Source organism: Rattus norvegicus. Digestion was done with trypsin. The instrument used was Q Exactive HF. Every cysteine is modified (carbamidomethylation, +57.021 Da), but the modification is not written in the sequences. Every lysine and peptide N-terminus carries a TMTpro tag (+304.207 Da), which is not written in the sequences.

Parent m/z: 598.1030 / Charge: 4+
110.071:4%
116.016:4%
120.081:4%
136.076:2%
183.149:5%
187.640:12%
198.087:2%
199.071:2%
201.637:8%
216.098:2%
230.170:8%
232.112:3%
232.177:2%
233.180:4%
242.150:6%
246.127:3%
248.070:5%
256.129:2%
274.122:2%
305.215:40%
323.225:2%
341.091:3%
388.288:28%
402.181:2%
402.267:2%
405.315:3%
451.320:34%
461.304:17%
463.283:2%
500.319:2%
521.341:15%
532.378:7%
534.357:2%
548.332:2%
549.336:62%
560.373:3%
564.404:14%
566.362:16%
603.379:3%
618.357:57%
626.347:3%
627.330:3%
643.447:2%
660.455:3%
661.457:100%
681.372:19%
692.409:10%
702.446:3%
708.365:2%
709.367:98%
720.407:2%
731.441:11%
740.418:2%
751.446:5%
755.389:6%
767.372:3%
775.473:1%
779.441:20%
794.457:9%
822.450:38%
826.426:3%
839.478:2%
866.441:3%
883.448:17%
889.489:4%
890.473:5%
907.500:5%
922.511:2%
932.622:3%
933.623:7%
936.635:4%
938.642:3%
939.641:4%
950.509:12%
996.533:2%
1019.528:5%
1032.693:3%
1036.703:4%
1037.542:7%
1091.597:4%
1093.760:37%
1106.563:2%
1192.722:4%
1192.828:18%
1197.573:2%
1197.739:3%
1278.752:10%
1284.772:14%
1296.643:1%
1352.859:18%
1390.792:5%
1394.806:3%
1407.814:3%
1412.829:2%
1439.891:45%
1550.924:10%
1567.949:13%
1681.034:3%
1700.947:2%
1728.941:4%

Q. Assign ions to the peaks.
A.
y1	451.320
y2	564.404
y3	661.457
y4	1093.760
y5	1192.828
y6	1352.859
y7	1439.891
y8	1567.949
y9	1681.034
b1	402.267
b2	549.336
b3	709.367
b4	822.450
b5	950.509
b6	1037.542
b7	1197.573
b8	1296.643
b9	1728.941
y3-H2O	643.447
y8-NH3	1550.924
y8-H2O^2	775.473
b6-H2O	1019.528
a2	521.341
a3	681.372
a4	794.457
a5	922.511
a9	1700.947
internal QS-H2O	198.087
internal QS	216.098
internal LQ	242.150
internal CL-CO	246.127
internal SC	248.070
internal CL	274.122
internal CLQ	402.181
internal VK	532.378
internal CVK	692.409
internal SCVK	779.441
imm. F	120.081
whole tag	305.215

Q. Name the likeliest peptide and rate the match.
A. PFCLQSCVKPLK
Estimated confidence: very strong

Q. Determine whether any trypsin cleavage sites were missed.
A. None.